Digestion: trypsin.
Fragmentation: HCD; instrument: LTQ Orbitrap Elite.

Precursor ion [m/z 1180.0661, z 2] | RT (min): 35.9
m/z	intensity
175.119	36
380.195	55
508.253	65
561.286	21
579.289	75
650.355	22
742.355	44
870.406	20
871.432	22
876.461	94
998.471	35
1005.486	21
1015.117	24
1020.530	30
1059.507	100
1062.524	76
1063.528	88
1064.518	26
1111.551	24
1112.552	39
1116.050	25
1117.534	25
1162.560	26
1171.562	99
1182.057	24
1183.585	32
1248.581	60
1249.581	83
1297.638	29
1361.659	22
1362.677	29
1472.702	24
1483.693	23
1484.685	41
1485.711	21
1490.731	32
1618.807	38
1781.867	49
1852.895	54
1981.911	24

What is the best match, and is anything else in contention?
#1 EIHQAYQQLADGEPEASFAVR	99%

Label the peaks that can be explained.
175.119,y_1+
650.355,y_6+
876.461,y_8+
1005.486,y_9+
1062.524,y_10+
1248.581,y_12+
1361.659,y_13+
380.195,b_3+
508.253,b_4+
579.289,b_5+
742.355,b_6+
870.406,b_7+
998.471,b_8+
1111.551,b_9+
1297.638,b_11+
1483.693,b_13+
1472.702,y_14-NH3+
561.286,b_5-H2O+
1171.562,precursor-NH3++
1063.528,y_10+ iso1
1249.581,y_12+ iso1
1484.685,b_13+ iso1

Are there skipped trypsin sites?
Zero missed sites.

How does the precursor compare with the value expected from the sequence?
Theory gives m/z 1180.0693; the error is then -2.7 ppm.

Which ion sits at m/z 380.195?
For m/z 380.195, the assignment is b_3+: the first 3 residues (EIH), charge 1+.

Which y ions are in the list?
y1, y6, y8, y9, y10, y12 and y13.